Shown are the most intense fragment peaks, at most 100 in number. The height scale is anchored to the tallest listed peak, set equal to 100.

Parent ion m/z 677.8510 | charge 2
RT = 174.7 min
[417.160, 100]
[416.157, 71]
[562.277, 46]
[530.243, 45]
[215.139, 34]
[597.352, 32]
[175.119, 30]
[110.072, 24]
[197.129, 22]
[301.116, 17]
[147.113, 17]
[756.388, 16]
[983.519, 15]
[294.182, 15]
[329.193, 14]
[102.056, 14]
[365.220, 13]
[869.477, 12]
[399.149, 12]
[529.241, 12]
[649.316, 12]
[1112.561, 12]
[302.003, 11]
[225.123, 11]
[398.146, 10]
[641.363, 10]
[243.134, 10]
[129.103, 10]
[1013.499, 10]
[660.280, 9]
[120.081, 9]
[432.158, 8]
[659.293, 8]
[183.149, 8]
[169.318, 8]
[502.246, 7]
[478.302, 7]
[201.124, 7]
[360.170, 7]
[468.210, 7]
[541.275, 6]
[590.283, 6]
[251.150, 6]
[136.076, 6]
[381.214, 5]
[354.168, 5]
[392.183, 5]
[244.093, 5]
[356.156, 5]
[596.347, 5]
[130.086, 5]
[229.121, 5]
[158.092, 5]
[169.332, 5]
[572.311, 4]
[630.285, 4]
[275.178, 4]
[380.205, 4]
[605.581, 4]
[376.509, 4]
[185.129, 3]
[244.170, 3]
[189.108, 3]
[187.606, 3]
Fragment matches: y(1) 147.113 | y(2) 294.182 | y(3) 365.220 | y(4) 478.302 | y(5) 641.363 | y(6) 756.388 | y(7) 869.477 | y(8) 983.519 | y(9) 1112.561 | b(2) 243.134 | y(1)-H2O 129.103 | y(1)-NH3 130.086 | b(2)-H2O 225.123 | b(3)-H2O 354.168 | b(4)-H2O 468.210 | a(1) 102.056 | a(2) 215.139 | int LDY 392.183 | imm(F) 120.081 | imm(Y) 136.076
Sequence: ELENLDYLAFK (prob. 0.99)
Modified residues: none
Mass error: +4.3 ppm
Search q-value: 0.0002
Source protein: Catenin alpha-3 (CTNNA3, Q9UI47)
Position in protein: 180-190
Protein's organism: Homo sapiens
Precursor neutral mass: 1353.687 Da

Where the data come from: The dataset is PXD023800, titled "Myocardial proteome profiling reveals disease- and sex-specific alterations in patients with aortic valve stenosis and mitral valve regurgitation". The sample material stems from Homo sapiens. Left ventricular myocardial biopsies from patients with aortic valve stenosis, mitral valve regurgitation and healthy donor hearts were profiled by label-free proteomics to find disease- and sex-specific protein changes. Individual samples were measured on an Orbitrap Fusion, and a pooled reference peptide mix from all groups was measured on a Q Exactive HF-X. Conditions of this sample: run type: pooled QC; method: Q Exactive HF-X, label-free data-dependent acquisition, unfractionated. The proteins had been digested by trypsin. Fragmented by HCD.